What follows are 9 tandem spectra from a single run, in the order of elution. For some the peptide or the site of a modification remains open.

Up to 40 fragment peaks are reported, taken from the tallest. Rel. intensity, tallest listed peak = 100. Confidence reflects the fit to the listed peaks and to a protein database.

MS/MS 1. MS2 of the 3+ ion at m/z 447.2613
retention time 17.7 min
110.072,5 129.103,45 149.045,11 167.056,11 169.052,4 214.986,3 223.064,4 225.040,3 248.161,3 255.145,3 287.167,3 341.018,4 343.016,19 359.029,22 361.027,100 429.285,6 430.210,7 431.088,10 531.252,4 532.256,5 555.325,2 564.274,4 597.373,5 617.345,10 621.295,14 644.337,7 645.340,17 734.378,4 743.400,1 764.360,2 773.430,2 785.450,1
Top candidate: KAAGGAVSTPAPGKK (prob. 0.60)
Fragment ions: y1-H2O at 129.103; y4 at 429.285; b7 at 555.325; y6 at 597.373; b9 at 743.400; y8 at 785.450

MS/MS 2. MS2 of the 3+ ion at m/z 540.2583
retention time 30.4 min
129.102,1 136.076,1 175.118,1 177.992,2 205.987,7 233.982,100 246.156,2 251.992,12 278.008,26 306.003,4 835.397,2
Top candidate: ENSSTSYTFKTPEK (prob. 0.60)
Fragment ions: y1-H2O at 129.102; imm Y at 136.076

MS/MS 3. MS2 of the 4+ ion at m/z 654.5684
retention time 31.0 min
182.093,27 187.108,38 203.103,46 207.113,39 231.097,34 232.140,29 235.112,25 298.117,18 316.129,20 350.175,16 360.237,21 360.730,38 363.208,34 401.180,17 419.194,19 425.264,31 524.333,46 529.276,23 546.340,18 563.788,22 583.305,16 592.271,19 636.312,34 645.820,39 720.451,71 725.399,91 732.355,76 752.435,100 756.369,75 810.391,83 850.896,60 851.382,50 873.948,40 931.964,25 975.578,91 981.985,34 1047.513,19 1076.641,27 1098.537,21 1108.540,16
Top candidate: SVYATMTDHESRSPAKEPVEQPR (prob. 0.90)
Fragment ions: b2 at 187.108; b3 at 350.175; y6++ at 363.208; y4 at 529.276; y6 at 725.399; y19+++ at 732.355; y21+++ at 810.391; y15++ at 873.948; y17++ at 981.985; y18++ at 1047.513

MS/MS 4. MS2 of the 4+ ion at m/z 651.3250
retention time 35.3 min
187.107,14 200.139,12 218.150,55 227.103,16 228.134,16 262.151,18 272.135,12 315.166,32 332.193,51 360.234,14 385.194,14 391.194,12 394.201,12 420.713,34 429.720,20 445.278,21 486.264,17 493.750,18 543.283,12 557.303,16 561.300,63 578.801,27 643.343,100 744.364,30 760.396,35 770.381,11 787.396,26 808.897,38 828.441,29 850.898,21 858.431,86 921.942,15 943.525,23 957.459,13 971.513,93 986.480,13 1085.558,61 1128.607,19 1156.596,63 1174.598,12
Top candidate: ERFEAGSKEKPLDEPEAQGLESR (prob. 0.90)
Fragment ions: y2 at 262.151; y3 at 391.194; y4-H2O at 486.264; y9++ at 493.750; y5-H2O at 543.283; y5 at 561.300; b13++ at 744.364; y7 at 760.396; b14++ at 808.897; b16++ at 921.942; b17++ at 957.459; y9 at 986.480
Probable second peptide in the scan: RDTALETALNAK, charge 2, m/z 651.85; its peaks: y2 at 218.150; b2 at 272.135; y3 at 332.193; y4 at 445.278; b5 at 557.303; b7 at 787.396; b8 at 858.431; b9 at 971.513; b10 at 1085.558; b11 at 1156.596

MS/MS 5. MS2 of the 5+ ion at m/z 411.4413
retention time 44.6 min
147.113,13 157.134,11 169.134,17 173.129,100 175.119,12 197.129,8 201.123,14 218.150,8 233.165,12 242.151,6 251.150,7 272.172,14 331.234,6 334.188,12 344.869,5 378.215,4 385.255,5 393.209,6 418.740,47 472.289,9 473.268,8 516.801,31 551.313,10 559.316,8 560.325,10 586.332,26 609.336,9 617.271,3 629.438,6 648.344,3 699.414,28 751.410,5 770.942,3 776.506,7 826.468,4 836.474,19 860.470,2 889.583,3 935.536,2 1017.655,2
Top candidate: LSALQEEKHQLFLQLKK (prob. 0.90)
Fragment ions: y1 at 147.113; a2 at 173.129; b2 at 201.123; y5 at 629.438; y12++ at 770.942; y6 at 776.506; y13-NH3++ at 826.468; y7 at 889.583; y8 at 1017.655
Probable second peptide in the scan: SIPVHLNSLPR, charge 3, m/z 411.58; its peaks: y1 at 175.119; y2 at 272.172; y3 at 385.255; y4 at 472.289; y5 at 586.332; y6 at 699.414; y7 at 836.474

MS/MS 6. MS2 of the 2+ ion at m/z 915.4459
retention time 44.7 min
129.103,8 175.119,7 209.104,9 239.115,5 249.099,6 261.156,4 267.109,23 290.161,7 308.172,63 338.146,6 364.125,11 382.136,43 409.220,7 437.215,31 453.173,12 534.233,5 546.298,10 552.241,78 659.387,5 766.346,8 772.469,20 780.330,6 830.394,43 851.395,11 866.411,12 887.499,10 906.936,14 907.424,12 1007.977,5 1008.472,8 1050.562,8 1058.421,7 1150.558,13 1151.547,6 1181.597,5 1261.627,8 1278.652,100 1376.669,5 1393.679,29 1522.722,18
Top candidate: VAHEDPMYDIIRENK (prob. 0.99)
Fragment ions: y1-H2O at 129.103; AH internal at 209.104; HE-CO internal at 239.115; HE-H2O internal at 249.099; y2 at 261.156; HE internal at 267.109; b3-H2O at 290.161; b3 at 308.172; AHE internal at 338.146; HED-H2O internal at 364.125; HED internal at 382.136; a4 at 409.220; b4 at 437.215; AHED internal at 453.173; b5-H2O at 534.233; y4 at 546.298; b5 at 552.241; y5 at 659.387; y6 at 772.469; b7 at 780.330; y13++ at 830.394; y7 at 887.499; precursor-NH3++ at 906.936; y8 at 1050.562; b9 at 1058.421; y9 at 1181.597; y10-NH3 at 1261.627; y10 at 1278.652; y11 at 1393.679; y12 at 1522.722

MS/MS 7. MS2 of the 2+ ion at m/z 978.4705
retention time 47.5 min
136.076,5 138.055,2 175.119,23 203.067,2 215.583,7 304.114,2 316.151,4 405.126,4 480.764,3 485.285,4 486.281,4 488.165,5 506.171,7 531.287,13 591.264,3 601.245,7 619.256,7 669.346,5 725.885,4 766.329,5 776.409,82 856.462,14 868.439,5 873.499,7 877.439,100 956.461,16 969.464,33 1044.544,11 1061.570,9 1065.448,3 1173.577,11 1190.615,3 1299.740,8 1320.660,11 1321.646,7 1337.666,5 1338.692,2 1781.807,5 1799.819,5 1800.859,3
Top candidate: SDSDTLFETSPSSVATRR (prob. 0.99)
Fragment ions: y1 at 175.119; b2 at 203.067; SDT internal at 304.114; b4 at 405.126; y9++ at 480.764; y4-NH3 at 486.281; b5-H2O at 488.165; b5 at 506.171; y10++ at 531.287; a6 at 591.264; b6-H2O at 601.245; b6 at 619.256; y12++ at 669.346; y13++ at 725.885; b7 at 766.329; y14++ at 776.409; y8-NH3 at 856.462; y16-H2O++ at 868.439; y8 at 873.499; y16++ at 877.439; precursor-H2O++ at 969.464; y10-NH3 at 1044.544; y10 at 1061.570; b10-H2O at 1065.448; y11-NH3 at 1173.577; y11 at 1190.615; y12-NH3 at 1320.660; y12 at 1337.666; b17 at 1781.807

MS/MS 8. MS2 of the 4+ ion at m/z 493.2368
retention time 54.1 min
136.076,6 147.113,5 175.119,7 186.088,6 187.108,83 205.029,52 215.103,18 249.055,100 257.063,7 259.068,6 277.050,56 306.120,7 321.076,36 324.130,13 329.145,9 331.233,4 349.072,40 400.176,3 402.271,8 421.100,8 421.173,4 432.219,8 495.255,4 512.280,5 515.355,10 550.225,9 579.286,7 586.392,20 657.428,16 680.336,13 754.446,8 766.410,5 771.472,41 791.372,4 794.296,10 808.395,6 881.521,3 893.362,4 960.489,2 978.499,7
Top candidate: HGEPEEDVVGLQTFQER (prob. 0.90)
Fragment ions: y1 at 175.119; b3-H2O at 306.120; b3 at 324.130; y3 at 432.219; b5 at 550.225; y4 at 579.286; y5 at 680.336; y6-NH3 at 791.372; b7 at 794.296; y6 at 808.395; b8 at 893.362; y8-H2O at 960.489; y8 at 978.499

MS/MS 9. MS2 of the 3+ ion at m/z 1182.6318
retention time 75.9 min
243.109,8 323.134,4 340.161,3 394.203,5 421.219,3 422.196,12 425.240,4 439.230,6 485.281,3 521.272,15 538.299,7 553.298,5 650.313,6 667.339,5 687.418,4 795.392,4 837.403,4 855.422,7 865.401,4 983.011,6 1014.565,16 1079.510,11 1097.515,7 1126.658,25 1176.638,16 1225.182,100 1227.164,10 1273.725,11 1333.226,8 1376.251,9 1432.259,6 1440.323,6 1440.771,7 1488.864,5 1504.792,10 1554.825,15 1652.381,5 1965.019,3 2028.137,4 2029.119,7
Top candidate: QNPVVEQSSQPPGGLPSNQLSKFPTQISLAQLR (prob. 0.90)
Fragment ions: b2 at 243.109; b3-NH3 at 323.134; b3 at 340.161; b4-H2O at 421.219; PVVE internal at 425.240; b4 at 439.230; b5-NH3 at 521.272; b5 at 538.299; PVVEQ internal at 553.298; b6-NH3 at 650.313; b6 at 667.339; y6 at 687.418; b7 at 795.392; b8-NH3 at 865.401; y18++ at 1014.565; b10-H2O at 1079.510; b10 at 1097.515; y10 at 1126.658; y23++ at 1225.182; y11 at 1273.725; y26++ at 1376.251; y13 at 1488.864; y28++ at 1504.792; y31++ at 1652.381; y18 at 2028.137

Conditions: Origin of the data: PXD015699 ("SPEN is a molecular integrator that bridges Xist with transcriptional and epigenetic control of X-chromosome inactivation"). The sample analysed here came from Mus musculus. Sample conditions: material: nuclear extract; extract: GFP-trap immunoprecipitate. Protease for the digest: trypsin. Instrument: Q Exactive HF-X, HCD.